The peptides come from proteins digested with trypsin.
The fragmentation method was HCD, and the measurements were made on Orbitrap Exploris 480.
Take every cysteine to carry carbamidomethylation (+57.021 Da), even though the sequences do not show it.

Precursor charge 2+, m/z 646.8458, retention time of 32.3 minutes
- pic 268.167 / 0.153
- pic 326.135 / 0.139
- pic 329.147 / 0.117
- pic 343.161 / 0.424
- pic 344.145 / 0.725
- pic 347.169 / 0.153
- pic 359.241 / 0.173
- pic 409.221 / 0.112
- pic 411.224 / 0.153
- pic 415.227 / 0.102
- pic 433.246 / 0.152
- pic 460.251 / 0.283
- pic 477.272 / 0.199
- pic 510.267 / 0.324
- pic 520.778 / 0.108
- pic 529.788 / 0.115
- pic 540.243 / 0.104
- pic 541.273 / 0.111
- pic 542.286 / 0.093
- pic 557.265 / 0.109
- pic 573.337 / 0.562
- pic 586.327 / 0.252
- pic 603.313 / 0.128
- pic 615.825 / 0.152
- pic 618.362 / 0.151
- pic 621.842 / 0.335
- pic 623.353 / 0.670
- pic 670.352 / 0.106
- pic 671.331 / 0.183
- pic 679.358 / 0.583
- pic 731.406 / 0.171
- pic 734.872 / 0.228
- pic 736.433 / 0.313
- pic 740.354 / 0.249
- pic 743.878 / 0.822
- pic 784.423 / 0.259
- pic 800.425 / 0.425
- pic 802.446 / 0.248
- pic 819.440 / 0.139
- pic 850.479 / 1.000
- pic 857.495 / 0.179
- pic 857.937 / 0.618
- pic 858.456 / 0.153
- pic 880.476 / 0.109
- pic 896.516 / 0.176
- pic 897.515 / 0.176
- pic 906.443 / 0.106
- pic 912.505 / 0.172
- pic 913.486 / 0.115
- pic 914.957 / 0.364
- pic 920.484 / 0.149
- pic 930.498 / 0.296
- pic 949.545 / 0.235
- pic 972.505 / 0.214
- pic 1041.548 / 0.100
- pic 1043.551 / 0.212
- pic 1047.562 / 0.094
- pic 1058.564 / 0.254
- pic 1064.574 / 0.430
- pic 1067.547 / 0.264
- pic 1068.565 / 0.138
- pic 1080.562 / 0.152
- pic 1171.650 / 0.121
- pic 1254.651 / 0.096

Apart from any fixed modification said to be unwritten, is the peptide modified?
Modifications to report: none.

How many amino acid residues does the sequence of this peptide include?
11 amino acid residues.

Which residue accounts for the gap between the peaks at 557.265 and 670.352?
The observed gap, 113.087, agrees with the residue mass of leucine or isoleucine (L/I), 113.084.

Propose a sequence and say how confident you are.
DLDVNILTYAR, 99%

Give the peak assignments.
326.135: b3-H2O
329.147: int. DVN
344.145: b3
409.221: y3
510.267: y4
557.265: b5
623.353: y5
670.352: b6
736.433: y6
850.479: y7
949.545: y8
1047.562: y9-NH3
1064.574: y9

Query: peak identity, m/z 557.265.
The annotation at m/z 557.265 is b5, which stands for the first 5 residues (DLDVN), charge 1+.

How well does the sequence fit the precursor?
Calculated m/z: 646.8459; error: -0.1 ppm.

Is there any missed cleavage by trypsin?
None.